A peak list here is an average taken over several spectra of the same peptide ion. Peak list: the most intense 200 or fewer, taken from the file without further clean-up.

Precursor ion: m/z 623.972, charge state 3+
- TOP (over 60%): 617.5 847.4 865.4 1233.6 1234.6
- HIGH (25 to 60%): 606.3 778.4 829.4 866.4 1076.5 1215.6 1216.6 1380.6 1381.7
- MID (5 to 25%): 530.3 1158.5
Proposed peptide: SYFAHATSPLTGFLEASA
Conf.: 90%
Other possibilities: n/a
Elemental formula: C86H124N20O27
Monoisotopic mass: 1868.8945 Da
Share of listed intensity explained: 88%
Bonds covered: 5 of 17
From protein: Thiazole synthase (thiG, P30139)
Position in protein: 239-256
Protein's organism: Escherichia coli
Peak assignments: b5 (606.3), b12^2+ (617.5), b7 (778.4), b16^2+ or b8-18 (847.4), b8 (865.4), b8 13C (866.4), b11-18 (1158.5), b12-18 (1215.6), b12-18 13C (1216.6), b12 (1233.6), b12 13C (1234.6), b13 (1380.6), b13 13C (1381.7)

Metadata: This one is from Escherichia coli. Dissociation method: HCD. Fragment masses are of low resolution, good to about 0.5 m/z.